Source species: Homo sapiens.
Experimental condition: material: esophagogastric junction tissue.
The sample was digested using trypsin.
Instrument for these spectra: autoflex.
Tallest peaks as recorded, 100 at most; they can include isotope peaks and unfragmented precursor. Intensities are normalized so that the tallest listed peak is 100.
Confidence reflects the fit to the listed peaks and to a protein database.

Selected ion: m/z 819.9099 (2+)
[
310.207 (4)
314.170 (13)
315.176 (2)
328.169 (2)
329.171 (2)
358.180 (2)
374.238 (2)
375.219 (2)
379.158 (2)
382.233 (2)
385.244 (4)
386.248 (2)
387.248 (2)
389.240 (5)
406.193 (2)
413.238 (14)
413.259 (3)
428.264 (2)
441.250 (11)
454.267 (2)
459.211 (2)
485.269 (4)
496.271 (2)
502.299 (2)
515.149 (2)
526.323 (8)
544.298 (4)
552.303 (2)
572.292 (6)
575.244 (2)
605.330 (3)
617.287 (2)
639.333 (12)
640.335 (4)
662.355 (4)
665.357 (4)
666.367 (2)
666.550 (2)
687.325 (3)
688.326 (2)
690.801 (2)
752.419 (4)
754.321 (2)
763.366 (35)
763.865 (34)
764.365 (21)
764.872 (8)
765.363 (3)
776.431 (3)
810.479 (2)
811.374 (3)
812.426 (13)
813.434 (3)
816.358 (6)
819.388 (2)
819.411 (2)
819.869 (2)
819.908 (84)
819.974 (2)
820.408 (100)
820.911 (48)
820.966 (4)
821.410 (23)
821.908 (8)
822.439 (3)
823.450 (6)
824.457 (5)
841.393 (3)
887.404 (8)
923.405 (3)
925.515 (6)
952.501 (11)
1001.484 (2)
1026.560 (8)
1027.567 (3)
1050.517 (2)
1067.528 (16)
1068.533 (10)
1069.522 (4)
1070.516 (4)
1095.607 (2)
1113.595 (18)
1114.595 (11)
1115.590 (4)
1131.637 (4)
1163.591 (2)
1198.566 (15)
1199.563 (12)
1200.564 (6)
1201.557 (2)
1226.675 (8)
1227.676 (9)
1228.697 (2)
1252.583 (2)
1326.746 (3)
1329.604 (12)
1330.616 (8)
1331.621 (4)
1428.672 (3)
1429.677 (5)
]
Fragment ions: [(389.240, "y3 +LEK"), (552.303, "y4 +Y"), (639.333, "y5 +S"), (752.419, "y6 +L"), (823.450, "y7 +A"), (952.501, "y8 +E"), (1067.528, "y9 +D"), (1198.566, "y10 +M"), (1329.604, "y11 +M"), (1428.672, "y12 +V"), (763.366, "y13^2 +P"), (310.207, "b3 +LPV"), (441.250, "b4 +M"), (572.292, "b5 +M"), (687.325, "b6 +D"), (816.358, "b7 +E"), (887.404, "b8 +A"), (1050.517, "y9-17"), (1069.522, "b10-18"), (413.259, "a4"), (544.298, "a5"), (819.908, "prec^2"), (314.170, "int EAL"), (328.169, "int PVM"), (459.211, "int PVMM"), (315.176, "int EAL iso1"), (640.335, "y5 iso1"), (688.326, "b6 iso1"), (763.865, "y13^2 iso1"), (764.365, "y13^2 iso2"), (764.872, "y13^2 iso3"), (820.408, "prec^2 iso1"), (820.911, "prec^2 iso2"), (821.410, "prec^2 iso3"), (824.457, "y7 iso1"), (1068.533, "y9 iso1"), (1070.516, "b10-18 iso1"), (1199.563, "y10 iso1"), (1200.564, "y10 iso2"), (1201.557, "y10 iso3"), (1330.616, "y11 iso1"), (1331.621, "y11 iso2"), (1429.677, "y12 iso1")]
Rank 1: LPVMMDEALSYLEK
Certainty: 99%
Modified residues: none | Elemental formula: C73H119N15O23S2 | Theoretical neutral mass: 1637.8045 Da | Backbone bonds with an ion: 11 of 13 | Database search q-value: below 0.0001 | Organism: Homo sapiens | Precursor neutral mass: 1637.805 Da